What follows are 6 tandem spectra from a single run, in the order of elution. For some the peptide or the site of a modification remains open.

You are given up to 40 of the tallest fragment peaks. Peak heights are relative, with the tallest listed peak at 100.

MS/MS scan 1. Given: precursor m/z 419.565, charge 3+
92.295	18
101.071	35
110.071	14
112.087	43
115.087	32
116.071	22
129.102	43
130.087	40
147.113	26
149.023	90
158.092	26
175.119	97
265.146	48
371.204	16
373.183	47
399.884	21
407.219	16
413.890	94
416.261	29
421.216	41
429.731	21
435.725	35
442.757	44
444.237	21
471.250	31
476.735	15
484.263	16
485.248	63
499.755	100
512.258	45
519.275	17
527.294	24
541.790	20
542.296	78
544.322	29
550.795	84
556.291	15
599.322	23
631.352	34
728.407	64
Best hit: RTDRPSQQLR, 99%
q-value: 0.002
Peptide ends: one end was not made by the enzyme
Fragment ions:
101.071 imm(Q)
112.087 imm(R-NH3)
158.092 y(1)-NH3
175.119 y(1)
265.146 b(4)++
373.183 b(3)
413.890 parent-NH3+++
416.261 y(3)
421.216 b(7)++
442.757 y(7)++
476.735 b(8)-NH3++
485.248 b(8)++
512.258 b(4)-NH3
527.294 y(4)-NH3
541.790 b(9)++
544.322 y(4)
550.795 y(9)++
631.352 y(5)
728.407 y(6)

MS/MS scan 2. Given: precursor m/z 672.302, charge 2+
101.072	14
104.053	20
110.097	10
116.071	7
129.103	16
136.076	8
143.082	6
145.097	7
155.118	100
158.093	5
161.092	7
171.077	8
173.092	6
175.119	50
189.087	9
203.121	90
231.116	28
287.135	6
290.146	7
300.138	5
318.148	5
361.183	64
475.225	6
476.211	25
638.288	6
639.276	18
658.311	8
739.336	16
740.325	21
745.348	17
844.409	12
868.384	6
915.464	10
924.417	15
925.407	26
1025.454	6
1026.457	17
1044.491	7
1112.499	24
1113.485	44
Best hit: VMSTGQTYN[+0.9840]ADR, 95%
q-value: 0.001
Fragment ions:
101.072 imm(Q)
104.053 imm(M)
136.076 imm(Y)
158.093 y(1)-NH3
161.092 int(ST-CO)
171.077 int(ST-H2O)
175.119 y(1)
189.087 int(ST)
203.121 a(2)
231.116 b(2)
287.135 int(TGQ)
290.146 y(2)
300.138 b(3)-H2O
318.148 b(3)
361.183 y(3)
476.211 b(5)
639.276 y(5)
740.325 y(6)
868.384 b(8)
925.407 y(8)
1026.457 y(9)
1113.485 y(10)

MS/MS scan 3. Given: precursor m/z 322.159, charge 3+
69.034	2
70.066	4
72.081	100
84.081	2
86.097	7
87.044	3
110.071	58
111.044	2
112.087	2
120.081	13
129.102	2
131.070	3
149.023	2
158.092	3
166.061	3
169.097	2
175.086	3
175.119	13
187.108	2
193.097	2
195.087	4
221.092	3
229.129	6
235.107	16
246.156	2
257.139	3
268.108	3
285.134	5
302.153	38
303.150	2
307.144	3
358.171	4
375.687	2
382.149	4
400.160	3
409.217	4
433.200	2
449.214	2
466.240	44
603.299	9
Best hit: VDFHGYAR, 99%
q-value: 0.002
Peptide ends: one end was not made by the enzyme
Fragment ions:
72.081 imm(V)
110.071 imm(H)
112.087 imm(R-NH3)
120.081 imm(F)
158.092 y(1)-NH3
175.119 y(1)
187.108 a(2)
193.097 int(GY-CO)
195.087 int(HG)
221.092 int(GY)
229.129 y(2)-NH3
235.107 int(YA)
246.156 y(2)
257.139 int(FH-CO)
285.134 int(FH)
302.153 y(5)++
375.687 y(6)++
400.160 int(DFH)
409.217 y(3)
433.200 y(7)++
449.214 y(4)-NH3
466.240 y(4)
603.299 y(5)

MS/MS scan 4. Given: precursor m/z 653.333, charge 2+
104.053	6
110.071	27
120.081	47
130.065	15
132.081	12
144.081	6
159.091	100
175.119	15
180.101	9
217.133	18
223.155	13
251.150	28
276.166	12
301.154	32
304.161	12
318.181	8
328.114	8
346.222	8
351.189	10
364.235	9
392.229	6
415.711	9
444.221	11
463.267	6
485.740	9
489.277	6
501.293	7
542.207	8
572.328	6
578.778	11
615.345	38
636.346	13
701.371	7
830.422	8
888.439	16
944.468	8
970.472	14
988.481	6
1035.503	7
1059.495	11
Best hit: HLLHAEEGTWL, 99%
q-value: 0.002
Peptide ends: one end was not made by the enzyme
Fragment ions:
110.071 imm(H)
159.091 imm(W)
223.155 a(2)
251.150 b(2)
318.181 y(2)
346.222 b(3)-H2O
351.189 b(6)++
364.235 b(3)
415.711 b(7)++
444.221 b(8)++
485.740 b(9)-H2O++
501.293 b(4)
572.328 b(5)
578.778 b(10)-H2O++
701.371 b(6)
970.472 b(9)-H2O
988.481 b(9)

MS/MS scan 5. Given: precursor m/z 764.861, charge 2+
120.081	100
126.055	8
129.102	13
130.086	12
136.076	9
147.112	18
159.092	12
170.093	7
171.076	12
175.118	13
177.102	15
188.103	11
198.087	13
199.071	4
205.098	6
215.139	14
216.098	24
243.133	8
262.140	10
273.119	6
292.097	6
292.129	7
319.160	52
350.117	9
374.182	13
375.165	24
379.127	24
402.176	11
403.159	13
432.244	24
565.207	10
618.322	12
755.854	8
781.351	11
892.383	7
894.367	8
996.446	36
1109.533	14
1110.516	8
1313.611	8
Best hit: QSGFLSQM[+31.9898]WIGDK, 90%
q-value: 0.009
Fragment ions:
120.081 imm(F)
129.102 y(1)-H2O
130.086 y(1)-NH3
147.112 y(1)
159.092 imm(W)
177.102 int(GF-CO)
188.103 a(2)
198.087 b(2)-H2O
199.071 b(2)-NH3
205.098 int(GF)
216.098 b(2)
262.140 y(2)
273.119 b(3)
292.097 int(QM[+31.9898])
292.129 int(SGF)
319.160 y(3)
350.117 int(M[+31.9898]W)
379.127 int(SQM[+31.9898])
402.176 b(4)-H2O
403.159 b(4)-NH3
432.244 y(4)
565.207 int(SQM[+31.9898]W)
618.322 y(5)
755.854 parent-H2O++
781.351 y(6)
892.383 y(7)-NH3
894.367 b(8)-NH3
996.446 y(8)
1109.533 y(9)
1313.611 y(11)

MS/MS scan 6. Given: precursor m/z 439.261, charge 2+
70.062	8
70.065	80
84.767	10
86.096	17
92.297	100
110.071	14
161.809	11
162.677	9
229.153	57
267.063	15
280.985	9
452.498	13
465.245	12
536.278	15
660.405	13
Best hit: DLVHAIPL, 70%
Fragment ions:
70.065 imm(P)
86.096 imm(L/I)
110.071 imm(H)
229.153 y(2)
465.245 b(4)
536.278 b(5)

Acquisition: Digest: trypsin. The spectra were recorded with HCD fragmentation.